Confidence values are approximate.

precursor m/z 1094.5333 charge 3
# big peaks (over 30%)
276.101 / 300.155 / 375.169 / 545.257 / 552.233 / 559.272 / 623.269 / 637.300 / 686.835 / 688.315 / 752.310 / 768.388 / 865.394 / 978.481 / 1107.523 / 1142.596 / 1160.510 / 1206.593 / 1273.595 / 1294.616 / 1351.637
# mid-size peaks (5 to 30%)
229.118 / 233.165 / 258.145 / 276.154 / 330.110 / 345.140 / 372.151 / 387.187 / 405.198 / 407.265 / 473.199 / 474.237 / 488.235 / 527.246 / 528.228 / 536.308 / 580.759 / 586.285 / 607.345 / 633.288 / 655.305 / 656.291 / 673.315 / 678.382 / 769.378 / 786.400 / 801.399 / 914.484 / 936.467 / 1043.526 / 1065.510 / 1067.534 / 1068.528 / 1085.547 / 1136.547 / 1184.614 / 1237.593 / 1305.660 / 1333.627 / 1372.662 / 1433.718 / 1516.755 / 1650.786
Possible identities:
* SITNEQILDAVAEMSVM(ox)QVVELIEAM(ox)EEK (confidence 65%)
* SITNEQILDAVAEM(ox)SVMQVVELIEAM(ox)EEK (confidence 30%)
Too few site-determining ions to place the modification firmly.
From protein: Large ribosomal subunit protein bL12 (rplL, B6ENR4)
Protein's organism: Aliivibrio salmonicida
Observed mass: 3280.578 Da
Interpreted peaks for the leading candidate:
1206.593	y10
752.310	y6
1107.523	y9
623.269	y5
865.394	y7
276.101	int M(ox)Q
1142.596	y10-CH4SO
375.169	int VM(ox)Q
552.233	y4
978.481	y8
688.315	y6-CH4SO
300.155	int LDA
768.388	b7-H2O
559.272	y5-CH4SO
545.257	b5
786.400	b7
1305.660	y11
801.399	y7-CH4SO
1043.526	y9-CH4SO
387.187	y3-H2O
769.378	b7-NH3
345.140	int TNE
528.228	b5-NH3
473.199	int TNEQ
914.484	y8-CH4SO
1085.547	b10
673.315	b6
655.305	b6-H2O
372.151	int NEQ
488.235	y4-CH4SO
276.154	y2
1516.755	y13-CH4SO
527.246	b5-H2O
405.198	y3
229.118	int LD
1184.614	b11
258.145	y2-H2O
656.291	b6-NH3
1433.718	y12
474.237	int VM(ox)QV
1068.528	b10-NH3
1067.534	b10-H2O

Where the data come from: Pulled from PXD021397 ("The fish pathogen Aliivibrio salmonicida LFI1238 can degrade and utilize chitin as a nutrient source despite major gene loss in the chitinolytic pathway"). The specimen is from Aliivibrio salmonicida LFI1238. Recorded for this sample: strain: LFI1238; medium: minimal medium with 1% beta-chitin as sole carbon source; time: mid-exponential phase. Proteins were subjected to digestion with trypsin. MS instrument: Q Exactive | fragmentation: HCD.